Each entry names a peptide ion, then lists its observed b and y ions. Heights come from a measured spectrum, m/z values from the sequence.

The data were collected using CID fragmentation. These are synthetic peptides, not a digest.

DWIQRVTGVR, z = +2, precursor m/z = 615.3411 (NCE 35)
* 274.1874:20 (y2)
* 302.1135:30 (b2)
* 432.2565:20 (y4)
* 531.3250:30 (y5)
* 557.8276:999 (y9++)
* 798.4257:60 (b6)
* 899.4734:10 (b7)
* 1055.5632:50 (b9)

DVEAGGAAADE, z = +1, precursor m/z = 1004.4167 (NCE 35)
* 405.1616:10 (y4)
* 472.2038:10 (b5)
* 476.1987:20 (y5)
* 529.2253:10 (b6)
* 533.2202:10 (y6)
* 590.2416:140 (y7)
* 600.2624:260 (b7)
* 661.2787:110 (y8)
* 671.2995:549 (b8)
* 742.3366:999 (b9)
* 790.3214:130 (y9)
* 857.3635:569 (b10)
* 889.3898:30 (y10)

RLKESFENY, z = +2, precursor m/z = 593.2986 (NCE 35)
* 182.0812:70 (y1)
* 270.1924:200 (b2)
* 296.1241:270 (y2)
* 381.2189:60 (b6++)
* 398.2874:250 (b3)
* 425.1667:40 (y3)
* 445.7402:450 (b7++)
* 458.7060:30 (y7++)
* 502.7616:649 (b8++)
* 527.3300:370 (b4)
* 572.2351:70 (y4)
* 614.3621:110 (b5)
* 659.2672:50 (y5)
* 761.4304:340 (b6)
* 788.3098:30 (y6)
* 890.4730:999 (b7)
* 916.4047:70 (y7)
* 1004.5160:50 (b8)
* 1029.4888:20 (y8)

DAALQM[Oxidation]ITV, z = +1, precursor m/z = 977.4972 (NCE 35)
* 371.1925:30 (b4)
* 479.2534:60 (y4)
* 499.2511:30 (b5)
* 607.3120:90 (y5)
* 646.2865:230 (b6)
* 720.3961:60 (y6)
* 759.3705:999 (b7)
* 791.4332:70 (y7)
* 860.4182:549 (b8)

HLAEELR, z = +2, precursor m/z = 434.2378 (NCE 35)
* 175.1190:30 (y1)
* 251.1503:519 (b2)
* 288.2030:440 (y2)
* 322.1874:30 (b3)
* 417.2456:60 (y3)
* 451.2299:30 (b4)
* 546.2882:100 (y4)
* 580.2725:280 (b5)
* 617.3253:999 (y5)
* 693.3566:30 (b6)
* 730.4094:260 (y6)